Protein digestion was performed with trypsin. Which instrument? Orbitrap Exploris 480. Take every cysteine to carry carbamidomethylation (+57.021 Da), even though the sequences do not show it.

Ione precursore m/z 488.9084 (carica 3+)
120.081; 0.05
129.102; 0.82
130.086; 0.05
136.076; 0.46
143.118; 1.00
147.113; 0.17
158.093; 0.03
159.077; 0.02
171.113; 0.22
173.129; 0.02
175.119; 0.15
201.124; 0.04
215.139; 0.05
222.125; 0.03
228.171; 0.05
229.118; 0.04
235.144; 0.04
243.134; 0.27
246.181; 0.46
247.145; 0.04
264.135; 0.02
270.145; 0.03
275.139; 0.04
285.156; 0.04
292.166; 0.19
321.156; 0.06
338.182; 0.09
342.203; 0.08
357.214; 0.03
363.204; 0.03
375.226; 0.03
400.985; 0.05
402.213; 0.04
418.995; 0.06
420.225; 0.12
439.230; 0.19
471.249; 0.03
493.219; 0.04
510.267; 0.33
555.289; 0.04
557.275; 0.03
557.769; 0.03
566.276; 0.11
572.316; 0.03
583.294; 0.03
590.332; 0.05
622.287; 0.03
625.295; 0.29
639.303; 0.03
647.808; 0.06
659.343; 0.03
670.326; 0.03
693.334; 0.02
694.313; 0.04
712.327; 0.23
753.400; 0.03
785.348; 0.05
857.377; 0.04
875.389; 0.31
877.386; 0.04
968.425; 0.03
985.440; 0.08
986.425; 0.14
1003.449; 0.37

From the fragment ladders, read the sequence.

The neutral mass of the precursor (m/z 488.9084, 3+) is 1463.703 Da.

y series | from C-terminus | start H2O + H+ (19.018):
y1 175.119: +156.101 = R
y2 338.182: +163.063 = Y
y3 439.230: +101.048 = T
y4 510.267: +71.037 = A
y5 625.295: +115.028 = D
y6 712.327: +87.032 = S
y7 875.389: +163.062 = Y
y8 1003.449: +128.060 = Q
What remains between the final y ion and the whole peptide (MH+)? 461.26 = unidentified residues

b ladder from the N-terminus, baseline proton = 1.007:
b2 171.113: +170.106 = perhaps A + V, or G + L/I (order unknown)
b ion 590.332: +419.219 = unidentified residues
b ion 753.400: +163.068 = Y

b 171.113 plus y 1003.449 differs from the neutral mass plus two protons by 291.16 = perhaps K + Y (order unknown)

Putting the steps together: <gap 170.106><gap 291.16>QYSDATYR. This is not a full sequence.

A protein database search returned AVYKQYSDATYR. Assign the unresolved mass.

The gap of 170.106 is AV, calculated 170.106.
The gap of 291.16 is YK, calculated 291.158.
Calculated mass 1463.704 Da; observed 1463.703 Da.

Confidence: 99%
Assignments: 175.119: y1 +R | 338.182: y2 +Y | 439.230: y3 +T | 510.267: y4 +A | 625.295: y5 +D | 712.327: y6 +S | 875.389: y7 +Y | 1003.449: y8 +Q | 566.276: y9++ +K | 647.808: y10++ +Y | 171.113: b2 +AV | 590.332: b5 +YKQ | 753.400: b6 +Y | 158.093: y1-NH3 | 321.156: y2-NH3 | 694.313: y6-H2O | 857.377: y7-H2O | 985.440: y8-H2O | 986.425: y8-NH3 | 493.219: y8-H2O++ | 557.275: y9-H2O++ | 572.316: b5-H2O | 143.118: a2 | 292.166: internal YK | 420.225: internal YKQ | 136.076: Imm-Y